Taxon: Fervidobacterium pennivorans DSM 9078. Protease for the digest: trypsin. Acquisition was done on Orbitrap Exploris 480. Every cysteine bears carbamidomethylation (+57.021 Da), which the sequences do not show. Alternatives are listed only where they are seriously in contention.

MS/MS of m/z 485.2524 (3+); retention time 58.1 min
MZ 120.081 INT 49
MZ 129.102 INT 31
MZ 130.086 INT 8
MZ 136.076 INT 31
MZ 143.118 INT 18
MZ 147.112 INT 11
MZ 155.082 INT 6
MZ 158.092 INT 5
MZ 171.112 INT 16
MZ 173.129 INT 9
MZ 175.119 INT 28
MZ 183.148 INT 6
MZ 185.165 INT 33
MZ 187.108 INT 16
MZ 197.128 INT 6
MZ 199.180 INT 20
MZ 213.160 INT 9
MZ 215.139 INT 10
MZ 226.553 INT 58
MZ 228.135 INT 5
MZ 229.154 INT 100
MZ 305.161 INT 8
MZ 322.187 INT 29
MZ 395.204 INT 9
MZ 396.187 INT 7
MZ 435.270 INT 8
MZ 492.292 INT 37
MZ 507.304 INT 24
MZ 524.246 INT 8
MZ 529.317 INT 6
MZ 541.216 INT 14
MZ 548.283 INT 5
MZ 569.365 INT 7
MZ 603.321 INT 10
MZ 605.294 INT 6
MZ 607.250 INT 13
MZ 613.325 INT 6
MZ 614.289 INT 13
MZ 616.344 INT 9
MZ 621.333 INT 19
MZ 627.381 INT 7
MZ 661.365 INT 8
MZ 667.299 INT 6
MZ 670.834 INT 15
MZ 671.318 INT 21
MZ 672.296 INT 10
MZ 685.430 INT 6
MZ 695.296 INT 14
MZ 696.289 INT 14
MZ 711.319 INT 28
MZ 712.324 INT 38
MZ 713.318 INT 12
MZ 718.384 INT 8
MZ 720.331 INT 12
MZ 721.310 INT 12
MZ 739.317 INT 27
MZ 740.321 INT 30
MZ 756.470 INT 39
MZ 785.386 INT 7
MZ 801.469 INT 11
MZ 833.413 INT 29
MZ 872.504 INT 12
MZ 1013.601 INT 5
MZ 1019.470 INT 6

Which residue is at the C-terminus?
R, that is, arginine.

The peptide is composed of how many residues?
The peptide has 12 residues.

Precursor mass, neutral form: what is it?
1452.735 Da, i.e. (m/z − 1.00728) × 3.

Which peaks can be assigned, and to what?
y1 +R: 175.119
y2 +F: 322.187
y3 +L: 435.270
y4 +G: 492.292
y5 +E: 621.333
y10^2+: 614.289
y11^2+ +I: 670.834
b5: 661.365
b6 +G: 718.384
b7 +D: 833.413
b9 +EG: 1019.470
y1-NH3: 158.092
y2-NH3: 305.161
y5-H2O: 603.321
b4-NH3: 529.317
a2: 199.180
int IRYD: 548.283
immonium F: 120.081
immonium Y: 136.076

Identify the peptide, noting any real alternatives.
LIRYDGDEGLFR
Est. probability: 0.99

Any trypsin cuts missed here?
The number of missed sites is 1: after R3.

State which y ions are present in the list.
y1, y2, y3, y4, y5, y10 and y11.